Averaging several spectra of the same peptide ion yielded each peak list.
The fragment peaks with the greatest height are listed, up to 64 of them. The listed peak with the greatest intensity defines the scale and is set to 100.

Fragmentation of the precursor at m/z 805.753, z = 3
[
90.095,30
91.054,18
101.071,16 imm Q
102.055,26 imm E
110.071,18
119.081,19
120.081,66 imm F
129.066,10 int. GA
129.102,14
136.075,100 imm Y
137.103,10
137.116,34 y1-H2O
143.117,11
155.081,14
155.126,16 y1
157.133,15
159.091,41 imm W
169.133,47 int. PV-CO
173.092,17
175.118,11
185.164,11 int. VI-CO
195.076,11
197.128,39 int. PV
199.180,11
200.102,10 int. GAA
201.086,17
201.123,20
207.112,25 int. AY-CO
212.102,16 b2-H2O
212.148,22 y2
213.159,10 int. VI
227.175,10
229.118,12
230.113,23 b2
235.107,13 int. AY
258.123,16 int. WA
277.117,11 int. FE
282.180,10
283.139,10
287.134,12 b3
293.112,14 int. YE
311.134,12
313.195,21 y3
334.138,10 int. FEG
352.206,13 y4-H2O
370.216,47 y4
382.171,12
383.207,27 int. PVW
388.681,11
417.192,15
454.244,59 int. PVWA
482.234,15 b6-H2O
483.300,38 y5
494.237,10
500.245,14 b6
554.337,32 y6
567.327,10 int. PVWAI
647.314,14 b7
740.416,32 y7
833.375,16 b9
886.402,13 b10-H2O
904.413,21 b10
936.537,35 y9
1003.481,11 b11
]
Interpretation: TQGAAAFEGAVIAYEPVWAIGTGK[Label:13C(6)15N(2)] - 0.99
PTMs: a heavy SILAC label on K24; Molecular formula: C105[13C]6H167N25[15N]2O33; Monoisotopic mass: 2414.2362 Da; Protein: Triosephosphate isomerase (tpiA, P0A858); Location: 153-176; Organism: Escherichia coli; Order taken from the database: T1-Q2, E8-G9, I12-E15, P16-V17

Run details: Taxon: Escherichia coli. Fragmented using HCD.